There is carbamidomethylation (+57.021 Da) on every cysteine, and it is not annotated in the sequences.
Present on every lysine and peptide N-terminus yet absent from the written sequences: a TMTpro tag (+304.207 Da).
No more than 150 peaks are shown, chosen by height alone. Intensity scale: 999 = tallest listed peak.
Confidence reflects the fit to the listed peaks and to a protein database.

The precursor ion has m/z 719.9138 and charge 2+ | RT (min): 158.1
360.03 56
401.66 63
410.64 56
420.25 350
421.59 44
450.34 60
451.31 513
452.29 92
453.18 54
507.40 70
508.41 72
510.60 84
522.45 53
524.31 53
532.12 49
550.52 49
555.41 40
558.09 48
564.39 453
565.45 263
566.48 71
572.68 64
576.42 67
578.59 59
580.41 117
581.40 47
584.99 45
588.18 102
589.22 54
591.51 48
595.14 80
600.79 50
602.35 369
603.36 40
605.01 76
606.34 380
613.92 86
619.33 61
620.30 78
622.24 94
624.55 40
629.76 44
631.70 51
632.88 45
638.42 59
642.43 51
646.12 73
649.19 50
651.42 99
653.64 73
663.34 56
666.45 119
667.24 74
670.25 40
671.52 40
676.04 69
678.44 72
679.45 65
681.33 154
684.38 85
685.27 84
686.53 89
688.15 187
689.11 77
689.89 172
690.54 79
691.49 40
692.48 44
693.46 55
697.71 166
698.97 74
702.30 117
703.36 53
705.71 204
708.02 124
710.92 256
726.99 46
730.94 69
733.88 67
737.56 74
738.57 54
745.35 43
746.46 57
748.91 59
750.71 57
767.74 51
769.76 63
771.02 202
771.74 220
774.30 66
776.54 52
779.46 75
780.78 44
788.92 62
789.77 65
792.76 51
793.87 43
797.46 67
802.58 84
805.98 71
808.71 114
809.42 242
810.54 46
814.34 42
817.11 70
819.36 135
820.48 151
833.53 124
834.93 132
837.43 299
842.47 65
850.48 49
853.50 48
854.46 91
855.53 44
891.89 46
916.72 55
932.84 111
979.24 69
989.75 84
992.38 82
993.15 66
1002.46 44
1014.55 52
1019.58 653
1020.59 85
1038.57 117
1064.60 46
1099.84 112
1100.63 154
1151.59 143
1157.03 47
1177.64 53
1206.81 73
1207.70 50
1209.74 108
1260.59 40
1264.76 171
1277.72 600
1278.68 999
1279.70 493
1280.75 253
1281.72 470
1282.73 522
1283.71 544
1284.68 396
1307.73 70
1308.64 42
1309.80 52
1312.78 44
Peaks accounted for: y4 619.33, y6 +LT 833.53, y8 +SV 1019.58, y8++ 510.60, b1 +D 420.25, b2 +S 507.40, b3 +V 606.34, b5 +LT 820.48, b6 +W[+31.9898] 1038.57, b7 +L 1151.59, b8 +L 1264.76, b5-H2O 802.58, parent-H2O++ 710.92
Best match: DSVLTW[+31.9898]LLR
Posterior probability: 90%
Theoretical neutral mass: 1437.8152 Da
Intensity explained: 15%
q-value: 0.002
Measured neutral mass: 1437.813 Da
Residues the ladder does not order: L4-T5

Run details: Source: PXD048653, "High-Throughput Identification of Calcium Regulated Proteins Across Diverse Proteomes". Source species: Homo sapiens. Recorded for this sample: strain: HEK293T; material: cell lysate, soluble fraction after heating; treatment: thermal gradient 42-62 °C (PISA); fraction: 3. Digestion protease: trypsin. Spectra were acquired by CID fragmentation; the instrument was Orbitrap Eclipse. Expect fragment mass errors of up to 0.5 m/z.